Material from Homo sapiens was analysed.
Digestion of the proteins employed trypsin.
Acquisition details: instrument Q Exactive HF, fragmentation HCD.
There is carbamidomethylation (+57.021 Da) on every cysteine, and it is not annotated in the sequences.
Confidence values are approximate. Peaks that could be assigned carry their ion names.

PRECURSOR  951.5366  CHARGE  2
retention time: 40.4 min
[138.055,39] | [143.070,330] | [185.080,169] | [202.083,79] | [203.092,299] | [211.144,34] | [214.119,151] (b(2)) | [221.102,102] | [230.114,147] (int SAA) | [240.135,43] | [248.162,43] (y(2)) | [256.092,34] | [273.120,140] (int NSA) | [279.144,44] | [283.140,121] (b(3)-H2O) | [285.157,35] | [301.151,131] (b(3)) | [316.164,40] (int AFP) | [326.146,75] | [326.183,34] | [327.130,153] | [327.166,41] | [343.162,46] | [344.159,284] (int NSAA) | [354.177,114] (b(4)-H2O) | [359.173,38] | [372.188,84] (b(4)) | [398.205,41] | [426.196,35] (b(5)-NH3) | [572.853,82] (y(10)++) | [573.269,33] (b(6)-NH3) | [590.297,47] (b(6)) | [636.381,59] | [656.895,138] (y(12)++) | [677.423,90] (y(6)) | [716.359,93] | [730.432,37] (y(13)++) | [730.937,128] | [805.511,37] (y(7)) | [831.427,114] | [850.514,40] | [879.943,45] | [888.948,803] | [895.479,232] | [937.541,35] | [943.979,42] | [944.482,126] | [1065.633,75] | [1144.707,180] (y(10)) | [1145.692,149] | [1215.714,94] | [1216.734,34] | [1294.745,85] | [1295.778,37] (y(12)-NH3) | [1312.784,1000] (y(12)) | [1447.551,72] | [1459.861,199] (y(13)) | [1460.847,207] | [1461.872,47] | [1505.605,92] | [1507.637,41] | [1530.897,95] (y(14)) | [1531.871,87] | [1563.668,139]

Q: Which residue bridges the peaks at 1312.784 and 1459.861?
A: Gap of 147.077 observed, consistent with residue mass 147.068 for phenylalanine (F).

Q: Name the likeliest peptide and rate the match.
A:
* VNSAAFPAPIEKTISKTK: 99%

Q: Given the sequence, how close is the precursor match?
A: From the calculated m/z, 951.5384, an error of -1.9 ppm follows.

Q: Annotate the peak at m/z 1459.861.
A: At m/z 1459.861 the ion is y(13), which denotes the last 13 residues (FPAPIEKTISKTK), charge 1+.

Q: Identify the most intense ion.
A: At m/z 1312.784: y(12), corresponding to the last 12 residues (PAPIEKTISKTK), charge 1+.

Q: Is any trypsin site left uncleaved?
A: Yes, 2; the enzyme did not cut after K12 and K16.